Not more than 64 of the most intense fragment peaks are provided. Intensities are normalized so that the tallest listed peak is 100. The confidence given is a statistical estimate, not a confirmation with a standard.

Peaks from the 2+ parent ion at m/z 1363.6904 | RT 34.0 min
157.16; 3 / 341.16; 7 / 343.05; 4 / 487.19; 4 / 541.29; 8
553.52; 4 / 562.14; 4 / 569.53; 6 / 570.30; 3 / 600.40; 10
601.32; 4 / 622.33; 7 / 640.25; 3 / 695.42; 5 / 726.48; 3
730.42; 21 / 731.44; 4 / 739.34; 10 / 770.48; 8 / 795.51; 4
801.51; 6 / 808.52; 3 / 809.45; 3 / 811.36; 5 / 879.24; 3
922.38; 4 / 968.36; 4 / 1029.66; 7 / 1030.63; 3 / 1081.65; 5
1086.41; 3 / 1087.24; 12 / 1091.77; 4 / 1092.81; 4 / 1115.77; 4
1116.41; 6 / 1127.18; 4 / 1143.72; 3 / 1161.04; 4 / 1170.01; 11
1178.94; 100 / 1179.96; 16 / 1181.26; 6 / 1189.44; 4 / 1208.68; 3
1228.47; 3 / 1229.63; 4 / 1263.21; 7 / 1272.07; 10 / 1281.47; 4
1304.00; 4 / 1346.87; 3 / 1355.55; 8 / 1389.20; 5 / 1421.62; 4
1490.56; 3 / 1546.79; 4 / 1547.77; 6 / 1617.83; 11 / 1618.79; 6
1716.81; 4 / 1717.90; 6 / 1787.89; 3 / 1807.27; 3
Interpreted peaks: 157.16 a2 | 726.48 b9 | 730.42 y7 | 731.44 y7 M+1 | 801.51 y8 | 1029.66 y12 | 1030.63 y12 M+1 | 1081.65 a14 | 1091.77 b14-18 | 1143.72 y14 | 1170.01 y30-18^2+ or y30-17^2+ | 1178.94 y30^2+ | 1272.07 y32^2+ | 1546.79 y19 | 1617.83 y20 | 1618.79 y20 M+1 | 1716.81 y21 | 1787.89 y22
Proposed peptide: LASVPSGGGGGVAVASATSGGGGGGGAPAAESKK, high
Modifications: none
Theoretical neutral mass: 2725.3631 Da
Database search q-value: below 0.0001

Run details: Origin (species): Arabidopsis thaliana. The study asks how CLE45 peptide signalling through the receptor kinase BAM3 regulates its downstream effector MAKR5 in Arabidopsis vascular development. MAKR5-GFP was immunoprecipitated from wild-type or bam3-2 backgrounds after mock or CLE45 treatment in three experiments (roots, seedlings, VISUAL-assay cotyledons). Interactors and MAKR5 phosphorylation were analysed by LC-MS/MS. Sample details: treatment: CLE45 peptide; material: roots; dose: 20 nM; time: 3 h treatment; extract: anti-GFP immunoprecipitate, gel lane 15-250 kDa. The proteins had been digested by trypsin. The measurements were made on Orbitrap Fusion. Fragment m/z values are accurate only to about 0.5.